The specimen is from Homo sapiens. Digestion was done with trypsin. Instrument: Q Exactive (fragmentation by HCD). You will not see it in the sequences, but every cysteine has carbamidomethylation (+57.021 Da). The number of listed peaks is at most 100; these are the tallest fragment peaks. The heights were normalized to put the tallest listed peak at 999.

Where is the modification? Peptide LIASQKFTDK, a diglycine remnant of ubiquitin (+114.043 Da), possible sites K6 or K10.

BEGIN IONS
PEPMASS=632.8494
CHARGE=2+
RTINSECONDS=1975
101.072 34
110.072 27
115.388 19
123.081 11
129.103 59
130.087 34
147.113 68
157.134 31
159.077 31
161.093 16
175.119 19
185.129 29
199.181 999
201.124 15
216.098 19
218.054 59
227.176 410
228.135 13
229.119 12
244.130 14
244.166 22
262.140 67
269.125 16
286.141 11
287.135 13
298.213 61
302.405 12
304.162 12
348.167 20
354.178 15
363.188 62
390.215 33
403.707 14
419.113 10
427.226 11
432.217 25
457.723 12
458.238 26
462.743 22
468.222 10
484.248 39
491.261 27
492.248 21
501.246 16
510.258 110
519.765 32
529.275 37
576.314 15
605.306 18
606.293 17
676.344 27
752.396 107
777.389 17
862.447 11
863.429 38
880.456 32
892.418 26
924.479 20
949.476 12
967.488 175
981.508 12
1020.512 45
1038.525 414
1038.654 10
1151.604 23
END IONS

It is K6, and not K10, that fits y1 at 147.113, y2 at 262.140 and y4 at 510.258. Site = K6; peptide = LIASQK(+114.04)FTDK.

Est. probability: 99%
Marked peaks: Q immonium (101.072), y1-18 (129.103), y1-17 (130.087), y1 (147.113), internal-IA-28 (157.134), internal-AS (159.077), internal-IA (185.129), a2 (199.181), internal-SQ (216.098), b2 (227.176), y2-18 (244.130), y2 (262.140), internal-ASQ-18 (269.125), internal-ASQ (287.135), b3 (298.213), y3 (363.188), internal-K(+114.04)F (390.215), y6-17^2 (432.217), internal-SQK(+114.04) (458.238), y7^2 (484.248), internal-K(+114.04)FT (491.261), y4-18 (492.248), y4 (510.258), y8^2 (519.765), internal-ASQK(+114.04) (529.275), y9^2 (576.314), internal-SQK(+114.04)F (605.306), internal-K(+114.04)FTD (606.293), y5 (752.396), y6-18 (862.447), y6-17 (863.429), y6 (880.456), y7-18 (949.476), y7 (967.488), y8-18 (1020.512), y8 (1038.525), y9 (1151.604)